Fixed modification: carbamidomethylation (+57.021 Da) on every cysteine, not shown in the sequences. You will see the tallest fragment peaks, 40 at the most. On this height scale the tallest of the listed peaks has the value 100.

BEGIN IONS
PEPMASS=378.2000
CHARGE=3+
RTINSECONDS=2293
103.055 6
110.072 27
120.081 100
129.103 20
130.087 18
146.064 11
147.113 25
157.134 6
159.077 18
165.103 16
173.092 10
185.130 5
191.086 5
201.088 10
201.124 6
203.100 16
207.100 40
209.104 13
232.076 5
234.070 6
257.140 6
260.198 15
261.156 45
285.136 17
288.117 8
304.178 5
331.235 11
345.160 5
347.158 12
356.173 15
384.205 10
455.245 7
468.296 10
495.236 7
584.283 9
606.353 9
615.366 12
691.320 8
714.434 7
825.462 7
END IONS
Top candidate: MSAEVFHALK
Probability: 99%
Other contenders: none
Elemental formula: C51H81N13O14S | Calculated monoisotopic mass: 1131.5747 Da | Precursor error: +3.1 ppm | Share of listed intensity explained: 64% | Protein: Enolase (eno, A0AAE6M6D2) | Observed mass: 1131.578 Da
Interpreted peaks:
147.113 y1
260.198 y2
331.235 y3
468.296 y4
615.366 y5
714.434 y6
129.103 y1-H2O
130.087 y1-NH3
825.462 y7-H2O
191.086 a2
157.134 int AL-CO
159.077 int SA
173.092 int AE-CO
185.130 int AL
201.088 int AE
209.104 int HA
257.140 int FH-CO
285.136 int FH
356.173 int FHA
384.205 int VFH
455.245 int VFHA
110.072 Imm-H
120.081 Imm-F

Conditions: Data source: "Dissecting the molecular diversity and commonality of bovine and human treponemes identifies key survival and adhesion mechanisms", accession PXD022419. Sample conditions: material: cell pellet. Cleaved with trypsin. Source instrument: Q Exactive.